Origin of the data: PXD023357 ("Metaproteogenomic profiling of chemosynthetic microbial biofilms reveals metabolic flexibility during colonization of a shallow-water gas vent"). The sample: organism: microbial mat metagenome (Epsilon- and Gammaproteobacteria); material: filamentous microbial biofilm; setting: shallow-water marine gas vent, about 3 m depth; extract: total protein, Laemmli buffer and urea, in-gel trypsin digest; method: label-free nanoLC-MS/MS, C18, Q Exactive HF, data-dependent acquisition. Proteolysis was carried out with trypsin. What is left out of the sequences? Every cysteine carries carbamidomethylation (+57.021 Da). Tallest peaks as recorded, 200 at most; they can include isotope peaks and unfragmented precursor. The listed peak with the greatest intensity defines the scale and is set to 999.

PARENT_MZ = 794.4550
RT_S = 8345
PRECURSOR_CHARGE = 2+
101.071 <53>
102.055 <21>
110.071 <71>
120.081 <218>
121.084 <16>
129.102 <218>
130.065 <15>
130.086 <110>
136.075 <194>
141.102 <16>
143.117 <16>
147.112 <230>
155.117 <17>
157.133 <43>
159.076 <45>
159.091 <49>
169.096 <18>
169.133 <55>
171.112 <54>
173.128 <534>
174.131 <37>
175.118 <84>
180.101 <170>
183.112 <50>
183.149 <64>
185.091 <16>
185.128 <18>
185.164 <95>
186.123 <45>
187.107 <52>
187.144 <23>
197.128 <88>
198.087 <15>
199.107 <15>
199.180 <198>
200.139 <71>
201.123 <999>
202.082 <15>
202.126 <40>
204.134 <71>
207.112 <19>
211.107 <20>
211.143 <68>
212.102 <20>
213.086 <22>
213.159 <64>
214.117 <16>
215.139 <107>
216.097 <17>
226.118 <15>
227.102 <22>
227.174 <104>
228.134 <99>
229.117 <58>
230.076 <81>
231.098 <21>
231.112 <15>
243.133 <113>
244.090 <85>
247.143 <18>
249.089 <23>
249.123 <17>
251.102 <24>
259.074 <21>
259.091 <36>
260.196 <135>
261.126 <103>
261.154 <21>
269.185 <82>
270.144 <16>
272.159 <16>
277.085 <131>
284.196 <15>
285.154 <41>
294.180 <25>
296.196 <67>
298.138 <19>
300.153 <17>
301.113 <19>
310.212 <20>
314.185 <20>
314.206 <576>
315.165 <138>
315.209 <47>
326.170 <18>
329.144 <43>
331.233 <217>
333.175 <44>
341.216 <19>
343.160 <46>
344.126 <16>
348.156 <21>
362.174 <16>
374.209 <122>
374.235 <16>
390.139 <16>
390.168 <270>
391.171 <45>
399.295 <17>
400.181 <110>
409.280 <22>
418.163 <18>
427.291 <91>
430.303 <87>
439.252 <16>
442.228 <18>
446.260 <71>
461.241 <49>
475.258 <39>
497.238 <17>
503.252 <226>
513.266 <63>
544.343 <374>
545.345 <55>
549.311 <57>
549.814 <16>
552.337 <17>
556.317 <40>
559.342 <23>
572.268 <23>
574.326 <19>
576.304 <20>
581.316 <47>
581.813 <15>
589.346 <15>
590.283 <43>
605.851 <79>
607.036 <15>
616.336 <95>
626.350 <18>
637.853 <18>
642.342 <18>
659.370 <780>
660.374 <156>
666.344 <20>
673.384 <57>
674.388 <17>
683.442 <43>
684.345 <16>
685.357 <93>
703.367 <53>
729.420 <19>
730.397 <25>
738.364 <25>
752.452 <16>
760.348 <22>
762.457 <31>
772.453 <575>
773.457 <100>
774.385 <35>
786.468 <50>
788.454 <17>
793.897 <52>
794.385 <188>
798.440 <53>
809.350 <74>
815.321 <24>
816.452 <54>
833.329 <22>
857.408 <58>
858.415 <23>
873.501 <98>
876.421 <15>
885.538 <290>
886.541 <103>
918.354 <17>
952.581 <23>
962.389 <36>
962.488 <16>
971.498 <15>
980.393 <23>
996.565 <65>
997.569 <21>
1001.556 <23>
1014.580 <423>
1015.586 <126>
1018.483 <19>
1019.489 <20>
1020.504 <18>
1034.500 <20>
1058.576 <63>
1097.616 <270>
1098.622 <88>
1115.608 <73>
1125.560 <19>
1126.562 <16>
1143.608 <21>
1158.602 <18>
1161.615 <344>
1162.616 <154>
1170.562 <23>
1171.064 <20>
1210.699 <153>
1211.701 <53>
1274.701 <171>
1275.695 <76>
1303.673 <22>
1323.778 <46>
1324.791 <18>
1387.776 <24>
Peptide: TVIIM[+15.9949]ELIN[+0.9840]NVALK
Est. probability: 0.95
Runners-up: none
Modified residues: oxidation on M5 and deamidation on N9 | Formula: C71H126N16O22S | Calculated monoisotopic mass: 1586.8953 Da | Intensity explained: 71% | Bond coverage: 12 of 13 | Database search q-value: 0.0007 | Neutral mass: 1586.895 Da
Fragment annotation:
y1 147.112
y2 260.196
y3 331.233
y4 430.303
y5 544.343
y6 659.370
y7 772.453
y8 885.538
y9 1014.580
y10 1161.615
y10++ 581.316
y11 1274.701
y11++ 637.853
y12 1387.776
b2 201.123
b3 314.206
b4 427.291
b5 574.326
b6 703.367
b7 816.452
b10 1158.602
y1-H2O 129.102
y1-NH3 130.086
y6-NH3 642.342
y9-H2O 996.565
y10-CH4SO 1097.616
y10-H2O 1143.608
y10-CH4SO++ 549.311
y11-CH4SO 1210.699
y11-CH4SO++ 605.851
y12-CH4SO 1323.778
b2-H2O 183.112
b3-H2O 296.196
b4-H2O 409.280
b5-H2O 556.317
b6-H2O 685.357
b7-CH4SO 752.452
b7-H2O 798.440
a2 173.128
a4 399.295
a7 788.454
parent-CH4SO++ 762.457
internal VA-CO 143.117
internal AL-CO 157.133
internal VA 171.112
internal AL 185.128
internal VI-CO 185.164
internal NV-CO 186.123
internal II-CO 199.180
internal N[+0.9840]N-CO 202.082
internal VI 213.159
internal NV 214.117
internal EL-CO 215.139
internal II 227.174
internal IN[+0.9840] 229.117
internal N[+0.9840]N 230.076
internal EL 243.133
internal M[+15.9949]E-CO 249.089
internal M[+15.9949]E-H2O 259.074
internal IM[+15.9949] 261.126
internal M[+15.9949]E 277.085
internal VAL 284.196
internal NVA 285.154
internal N[+0.9840]NV 329.144
internal IN[+0.9840]N 343.160
internal IIM[+15.9949] 374.209
internal IM[+15.9949]E 390.168
internal N[+0.9840]NVA 400.181
internal IN[+0.9840]NV 442.228
internal IIM[+15.9949]E 503.252
immonium E 102.055
a2 13C 174.131
b2 13C 202.126
b3 13C 315.209
internal IM[+15.9949]E 13C 391.171
y5 13C 545.345
y10-CH4SO++ 13C 549.814
y10++ 13C 581.813
y6 13C 660.374
y7 13C 773.457
y8 13C 886.541
y9-H2O 13C 997.569
y9 13C 1015.586
y10-CH4SO 13C 1098.622
y10 13C 1162.616
y11-CH4SO 13C 1211.701
y11 13C 1275.695
y12-CH4SO 13C 1324.791